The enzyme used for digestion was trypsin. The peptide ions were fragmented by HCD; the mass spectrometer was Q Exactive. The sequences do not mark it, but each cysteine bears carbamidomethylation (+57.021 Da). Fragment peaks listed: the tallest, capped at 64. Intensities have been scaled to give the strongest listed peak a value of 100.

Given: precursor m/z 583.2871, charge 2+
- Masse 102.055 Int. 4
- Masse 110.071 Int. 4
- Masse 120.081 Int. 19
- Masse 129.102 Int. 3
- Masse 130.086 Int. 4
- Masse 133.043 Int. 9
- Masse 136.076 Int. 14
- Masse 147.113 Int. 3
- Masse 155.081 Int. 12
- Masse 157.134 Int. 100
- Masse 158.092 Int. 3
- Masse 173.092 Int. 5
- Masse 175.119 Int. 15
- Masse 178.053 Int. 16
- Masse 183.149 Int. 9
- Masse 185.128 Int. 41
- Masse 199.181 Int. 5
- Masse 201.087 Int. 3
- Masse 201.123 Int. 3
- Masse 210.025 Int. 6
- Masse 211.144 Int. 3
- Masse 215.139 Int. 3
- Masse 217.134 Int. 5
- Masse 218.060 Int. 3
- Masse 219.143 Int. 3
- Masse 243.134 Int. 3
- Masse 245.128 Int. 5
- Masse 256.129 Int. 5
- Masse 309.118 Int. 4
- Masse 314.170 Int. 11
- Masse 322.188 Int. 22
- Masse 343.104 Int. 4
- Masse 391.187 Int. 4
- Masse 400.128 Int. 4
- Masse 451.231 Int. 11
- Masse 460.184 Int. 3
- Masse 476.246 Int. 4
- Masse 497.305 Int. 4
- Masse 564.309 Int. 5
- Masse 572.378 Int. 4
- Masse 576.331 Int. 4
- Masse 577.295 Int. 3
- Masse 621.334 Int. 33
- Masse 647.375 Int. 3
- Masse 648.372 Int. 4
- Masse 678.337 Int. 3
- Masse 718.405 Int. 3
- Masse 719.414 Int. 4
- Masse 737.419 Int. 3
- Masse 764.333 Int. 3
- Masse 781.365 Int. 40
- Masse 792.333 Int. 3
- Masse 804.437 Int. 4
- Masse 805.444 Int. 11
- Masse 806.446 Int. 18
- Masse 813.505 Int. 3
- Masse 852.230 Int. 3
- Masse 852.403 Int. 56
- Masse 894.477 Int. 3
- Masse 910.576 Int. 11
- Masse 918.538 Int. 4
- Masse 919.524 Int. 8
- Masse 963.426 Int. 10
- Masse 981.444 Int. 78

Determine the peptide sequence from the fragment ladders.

The 2+ precursor ion, m/z 583.2871, has neutral mass 1164.560 Da.

y ladder as read from the C-terminus, with water plus a proton (19.018) as the base:
y1 175.119: +156.101 = R
y2 322.188: +147.069 = F
y3 451.231: +129.043 = E
y4 564.309: +113.078 = L/I
y5 621.334: +57.025 = G
y6 781.365: +160.031 = C(+57.02)
y7 852.403: +71.038 = A
y8 981.444: +129.041 = E
From the final y ion to the full peptide (MH+): 184.12 = a mass that would fit A + L/I

Series: b; read from: N-terminus; start: a proton (1.007):
b2 185.128: +184.121 = a mass that would fit A + L/I
b3 314.170: +129.042 = E

What the steps support is [184.121]EACGLEFR; they leave the rest open. Leu and Ile weigh the same, so both are written L.

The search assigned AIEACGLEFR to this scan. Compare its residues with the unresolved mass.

AI accounts for the 184.121 gap (calc. 184.121).
Whole peptide: calculated 1164.560 Da, measured 1164.560.

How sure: 0.99
Fragment assignments: imm E (102.055), imm F (120.081), imm C(cam) (133.043), a2 (157.134), y1-NH3 (158.092), EA-CO internal (173.092), y1 (175.119), b2 (185.128), EA internal (201.087), IE-CO internal (215.139), CG internal (218.060), IE internal (243.134), b3 (314.170), y2 (322.188), y6++ (391.187), y3 (451.231), CGLE internal (460.184), y4 (564.309), y5 (621.334), y6-NH3 (764.333), y6 (781.365), y7 (852.403), y8-H2O (963.426), y8 (981.444)